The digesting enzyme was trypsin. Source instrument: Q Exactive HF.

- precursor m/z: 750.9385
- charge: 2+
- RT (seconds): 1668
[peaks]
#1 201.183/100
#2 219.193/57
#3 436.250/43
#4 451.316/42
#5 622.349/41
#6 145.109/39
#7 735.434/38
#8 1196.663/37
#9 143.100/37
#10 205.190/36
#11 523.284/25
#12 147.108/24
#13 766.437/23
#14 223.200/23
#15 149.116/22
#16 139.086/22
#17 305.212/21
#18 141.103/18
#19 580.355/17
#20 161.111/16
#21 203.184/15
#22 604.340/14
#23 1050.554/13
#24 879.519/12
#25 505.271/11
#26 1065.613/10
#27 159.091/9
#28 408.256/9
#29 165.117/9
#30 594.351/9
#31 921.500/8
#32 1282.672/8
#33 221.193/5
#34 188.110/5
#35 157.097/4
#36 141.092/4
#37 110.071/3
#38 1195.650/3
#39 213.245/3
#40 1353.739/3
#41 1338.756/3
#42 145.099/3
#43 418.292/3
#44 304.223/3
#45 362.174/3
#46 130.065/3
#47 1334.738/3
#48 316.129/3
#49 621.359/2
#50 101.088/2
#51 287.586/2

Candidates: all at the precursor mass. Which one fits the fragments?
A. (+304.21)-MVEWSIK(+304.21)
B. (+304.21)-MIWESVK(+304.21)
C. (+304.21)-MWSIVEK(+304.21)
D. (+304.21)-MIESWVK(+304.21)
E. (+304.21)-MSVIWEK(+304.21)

E, that is, (+304.21)-MSVIWEK(+304.21). A count of matched b and y ions gives 4 for A, 4 for B, 6 for C, 4 for D and 10 for E.

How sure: secure
Peak identities: imm(W) 159.09, tag ion 305.21, a1 408.26, b1 436.25, y1 451.32, b2-H2O 505.27, b2 523.28, y2 580.36, a3 594.35, b3-H2O 604.34, b3 622.35, b4 735.43, y3 766.44, y4 879.52, b6 1050.55, y6 1065.61